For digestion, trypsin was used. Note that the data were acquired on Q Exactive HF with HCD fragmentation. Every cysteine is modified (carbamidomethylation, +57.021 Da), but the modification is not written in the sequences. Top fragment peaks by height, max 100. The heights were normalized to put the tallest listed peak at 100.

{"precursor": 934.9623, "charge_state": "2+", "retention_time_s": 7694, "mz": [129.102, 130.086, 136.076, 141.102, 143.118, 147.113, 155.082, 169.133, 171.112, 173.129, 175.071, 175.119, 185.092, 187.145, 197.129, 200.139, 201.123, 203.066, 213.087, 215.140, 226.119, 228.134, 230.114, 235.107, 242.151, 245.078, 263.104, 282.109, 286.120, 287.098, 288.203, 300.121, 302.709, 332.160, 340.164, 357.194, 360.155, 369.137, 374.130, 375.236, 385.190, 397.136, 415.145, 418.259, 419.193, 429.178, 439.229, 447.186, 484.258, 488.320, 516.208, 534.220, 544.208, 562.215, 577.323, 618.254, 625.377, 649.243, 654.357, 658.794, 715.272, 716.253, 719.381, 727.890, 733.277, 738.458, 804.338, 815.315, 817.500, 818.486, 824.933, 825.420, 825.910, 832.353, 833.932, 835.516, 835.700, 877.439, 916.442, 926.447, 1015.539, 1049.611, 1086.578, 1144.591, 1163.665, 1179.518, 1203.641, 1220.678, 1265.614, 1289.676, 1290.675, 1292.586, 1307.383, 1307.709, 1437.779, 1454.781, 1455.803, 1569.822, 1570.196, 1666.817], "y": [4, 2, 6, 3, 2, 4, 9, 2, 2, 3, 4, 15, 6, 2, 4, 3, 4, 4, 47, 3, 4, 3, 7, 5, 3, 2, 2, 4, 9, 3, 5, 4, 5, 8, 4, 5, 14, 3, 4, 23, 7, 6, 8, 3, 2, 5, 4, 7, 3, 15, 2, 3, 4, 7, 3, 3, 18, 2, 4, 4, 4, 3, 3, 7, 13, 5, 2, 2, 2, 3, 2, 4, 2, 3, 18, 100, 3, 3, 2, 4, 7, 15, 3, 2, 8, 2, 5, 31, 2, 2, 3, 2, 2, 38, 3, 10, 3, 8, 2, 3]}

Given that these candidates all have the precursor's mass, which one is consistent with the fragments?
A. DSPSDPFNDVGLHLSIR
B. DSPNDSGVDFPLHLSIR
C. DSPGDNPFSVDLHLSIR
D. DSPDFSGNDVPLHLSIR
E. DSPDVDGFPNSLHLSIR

D
Looking at matched b and y ions, we get 11 for A, 12 for B, 11 for C, 22 for D and 14 for E.

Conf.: secure, 99%
Assigned peaks:
169.133,internal VP-CO
173.129,internal LS-CO
175.071,a2
175.119,y1
185.092,internal SP
197.129,internal VP
201.123,internal LS
203.066,b2
213.087,internal PD
235.107,internal FS
263.104,internal DF
282.109,b3-H2O
287.098,internal GND
288.203,y2
300.121,b3
360.155,internal PDF
374.130,internal SGND
375.236,y3
397.136,b4-H2O
415.145,b4
447.186,internal SPDF
488.320,y4
534.220,a5
544.208,b5-H2O
562.215,b5
618.254,internal PDFSGN
625.377,y5
649.243,b6
654.357,y12++
719.381,y13-NH3++
727.890,y13++
738.458,y6
817.500,y7-H2O
818.486,y7-NH3
824.933,y15-H2O++
825.420,y15-NH3++
833.932,y15++
835.516,y7
877.439,y16++
926.447,parent-NH3++
1049.611,y9
1163.665,y10
1203.641,y11-NH3
1220.678,y11
1290.675,y12-NH3
1307.709,y12
1454.781,y13
1569.822,y14